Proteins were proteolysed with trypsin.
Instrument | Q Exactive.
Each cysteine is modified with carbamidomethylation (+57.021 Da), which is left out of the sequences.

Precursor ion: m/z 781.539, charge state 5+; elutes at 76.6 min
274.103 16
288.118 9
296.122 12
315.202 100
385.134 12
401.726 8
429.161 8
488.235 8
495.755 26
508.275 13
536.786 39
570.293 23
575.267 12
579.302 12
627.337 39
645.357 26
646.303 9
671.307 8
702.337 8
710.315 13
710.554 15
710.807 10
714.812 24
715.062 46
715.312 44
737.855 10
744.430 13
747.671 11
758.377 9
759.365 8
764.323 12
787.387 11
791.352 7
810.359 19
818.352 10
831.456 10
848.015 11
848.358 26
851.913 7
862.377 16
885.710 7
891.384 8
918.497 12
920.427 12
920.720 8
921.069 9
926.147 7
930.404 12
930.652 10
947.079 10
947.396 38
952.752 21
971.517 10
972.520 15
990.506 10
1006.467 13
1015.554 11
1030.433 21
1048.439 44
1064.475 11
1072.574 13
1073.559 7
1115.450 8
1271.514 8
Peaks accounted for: 315.20 is y3 +PAK; 645.36 is y6 +SKD; 744.43 is y7 +V; 831.46 is y8 +S; 918.50 is y9 +S; 1015.55 is y10 +P; 508.28 is y10(2+); 1072.57 is y11 +G; 536.79 is y11(2+); 702.34 is y14(2+) +SED; 737.86 is y15(2+) +A; 787.39 is y16(2+) +V; 851.91 is y17(2+) +E; 920.43 is y18(2+) +H; 1006.47 is y20(2+) +GD; 671.31 is y20(3+); 848.36 is y25(3+); 891.38 is y26(3+) +E; 952.75 is y28(3+) +PS; 274.10 is b3 +DAS; 818.35 is b8; 947.40 is b9 +E; 1048.44 is b10 +T; 627.34 is y6-18; 385.13 is b4-18; 1030.43 is b10-18; 288.12 is int(ASE); 429.16 is int(PSEN[Deamidated]); 488.24 is int(KEET)
Peptide call: DASEASKEETPSEN[Deamidated]GMNNGDHEVASEDGPSSVSKDPAK
How sure: 0.45
Next best: DASEASKEETPSENGMNN[Deamidated]GDHEVASEDGPSSVSKDPAK (confidence 0.40); DASEASKEETPSENGMN[Deamidated]NGDHEVASEDGPSSVSKDPAK (confidence 0.05)
Precursor neutral mass: 3902.659 Da